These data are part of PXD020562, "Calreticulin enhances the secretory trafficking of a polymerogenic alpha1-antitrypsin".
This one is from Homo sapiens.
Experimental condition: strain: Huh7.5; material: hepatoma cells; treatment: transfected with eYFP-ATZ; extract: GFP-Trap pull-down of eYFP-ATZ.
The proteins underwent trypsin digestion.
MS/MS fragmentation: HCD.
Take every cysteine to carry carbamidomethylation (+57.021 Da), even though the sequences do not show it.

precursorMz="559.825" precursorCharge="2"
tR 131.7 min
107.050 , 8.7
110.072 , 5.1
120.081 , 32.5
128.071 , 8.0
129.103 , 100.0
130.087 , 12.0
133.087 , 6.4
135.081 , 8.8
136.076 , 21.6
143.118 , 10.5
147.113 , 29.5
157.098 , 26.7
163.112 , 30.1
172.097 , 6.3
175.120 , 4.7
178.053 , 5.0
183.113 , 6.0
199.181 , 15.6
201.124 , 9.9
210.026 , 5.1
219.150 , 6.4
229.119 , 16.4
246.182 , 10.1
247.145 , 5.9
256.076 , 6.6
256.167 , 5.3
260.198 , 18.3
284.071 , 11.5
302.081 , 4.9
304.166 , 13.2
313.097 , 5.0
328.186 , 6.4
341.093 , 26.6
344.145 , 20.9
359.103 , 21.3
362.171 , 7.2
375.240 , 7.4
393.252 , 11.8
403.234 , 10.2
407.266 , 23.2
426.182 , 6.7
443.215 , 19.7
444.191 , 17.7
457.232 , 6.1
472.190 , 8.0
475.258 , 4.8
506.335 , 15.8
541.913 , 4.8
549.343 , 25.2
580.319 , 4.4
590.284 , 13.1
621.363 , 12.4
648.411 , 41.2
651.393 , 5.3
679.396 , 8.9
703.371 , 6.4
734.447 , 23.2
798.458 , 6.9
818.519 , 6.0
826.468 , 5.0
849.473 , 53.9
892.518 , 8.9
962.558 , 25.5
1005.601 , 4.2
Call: GVIDLDVFLK, 0.99
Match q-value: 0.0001 | Protein match: Tumor susceptibility gene 101 protein (TSG101, Q99816) | Protein positions: 352-361
What each peak is:
120.08: Imm-F
129.10: a(2)
130.09: y(1)-NH3
147.11: y(1)
157.10: b(2)
201.12: internal ID-CO
219.15: internal VF-CO
229.12: internal ID
247.15: internal VF
260.20: y(2)
328.19: internal VID
344.15: internal DLD
362.17: internal DVF
407.27: y(3)
443.22: internal DLDV
457.23: internal IDLD
475.26: internal LDVF
506.34: y(4)
621.36: y(5)
734.45: y(6)
849.47: y(7)
962.56: y(8)